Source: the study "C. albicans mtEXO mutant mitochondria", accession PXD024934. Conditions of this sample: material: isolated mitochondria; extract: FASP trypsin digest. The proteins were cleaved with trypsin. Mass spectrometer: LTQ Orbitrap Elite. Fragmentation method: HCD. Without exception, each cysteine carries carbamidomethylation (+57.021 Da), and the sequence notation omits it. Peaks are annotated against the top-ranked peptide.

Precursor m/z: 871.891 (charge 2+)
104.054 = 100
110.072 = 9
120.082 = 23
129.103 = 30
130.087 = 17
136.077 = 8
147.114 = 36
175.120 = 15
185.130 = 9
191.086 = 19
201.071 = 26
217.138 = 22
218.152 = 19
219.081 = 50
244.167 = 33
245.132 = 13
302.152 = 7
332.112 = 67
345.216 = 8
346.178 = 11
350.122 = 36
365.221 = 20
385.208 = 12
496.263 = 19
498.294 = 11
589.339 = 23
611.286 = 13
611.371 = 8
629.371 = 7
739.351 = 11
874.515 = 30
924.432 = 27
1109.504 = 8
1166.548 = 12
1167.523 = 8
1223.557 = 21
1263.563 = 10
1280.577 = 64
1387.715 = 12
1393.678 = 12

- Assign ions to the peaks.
  - 104.054: imm(M)
- 120.082: imm(F)
- 129.103: y1-H2O
- 130.087: y1-NH3
- 147.114: y1
- 191.086: a2
- 201.071: b2-H2O
- 217.138: internal ML-CO
- 218.152: y2
- 219.081: b2
- 245.132: internal ML
- 332.112: b3-H2O
- 350.122: b3
- 365.221: y3
- 496.263: y4
- 611.286: y5
- 739.351: y6
- 924.432: y8
- 1109.504: y10
- 1223.557: y12
- 1263.563: y13-NH3
- 1280.577: y13

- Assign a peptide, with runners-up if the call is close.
    MSMLGGGGQGQQDMFAK	secure

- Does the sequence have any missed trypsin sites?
  None were missed.